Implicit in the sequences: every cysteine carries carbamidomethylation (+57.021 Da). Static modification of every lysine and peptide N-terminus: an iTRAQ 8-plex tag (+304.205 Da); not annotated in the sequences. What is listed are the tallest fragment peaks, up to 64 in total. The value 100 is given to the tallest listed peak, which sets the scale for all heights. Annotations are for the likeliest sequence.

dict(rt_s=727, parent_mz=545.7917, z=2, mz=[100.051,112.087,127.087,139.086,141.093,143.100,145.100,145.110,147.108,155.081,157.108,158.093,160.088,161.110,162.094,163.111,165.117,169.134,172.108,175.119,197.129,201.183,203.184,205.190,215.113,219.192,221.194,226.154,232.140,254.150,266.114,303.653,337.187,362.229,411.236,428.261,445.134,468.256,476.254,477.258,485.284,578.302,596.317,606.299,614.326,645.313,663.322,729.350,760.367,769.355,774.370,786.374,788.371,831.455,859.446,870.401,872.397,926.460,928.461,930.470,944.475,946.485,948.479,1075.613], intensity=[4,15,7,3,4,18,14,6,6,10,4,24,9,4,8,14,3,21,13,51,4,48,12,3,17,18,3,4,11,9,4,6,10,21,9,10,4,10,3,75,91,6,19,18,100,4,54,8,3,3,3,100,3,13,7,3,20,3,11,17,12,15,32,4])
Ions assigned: 112.087 Imm-R-NH3, 127.087 int. GP-CO, 155.081 int. GP, 157.108 y1-H2O, 158.093 y1-NH3, 169.134 int. PV-CO, 175.119 y1, 197.129 int. PV, 215.113 y2-NH3, 232.140 y2, 254.150 int. GPV, 362.229 b1, 411.236 y4-NH3, 428.261 y4, 468.256 y5-NH3, 477.258 b2, 485.284 y5, 578.302 a3, 606.299 b3, 614.326 y6, 645.313 b4-H2O, 663.322 b4, 729.350 y7, 760.367 b5, 859.446 b6
Putative IDs:
#1 GDQ(+0.98)GPVGR [very strong, 99%]
Mass error: -3.0 ppm
Explained intensity: 55%
Bonds covered: 7 of 7
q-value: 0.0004
Protein match: Collagen alpha-2(I) chain (COL1A2, P08123)
Residues: 823-830
Protein's organism: Homo sapiens
Residues whose order the peaks leave open: none

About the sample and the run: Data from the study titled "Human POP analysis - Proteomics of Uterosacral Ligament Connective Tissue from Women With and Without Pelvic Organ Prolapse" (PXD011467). The sample was obtained from Homo sapiens. Recorded for this sample: material: uterosacral ligament connective tissue. The proteins were cleaved with trypsin. Which instrument? Q Exactive.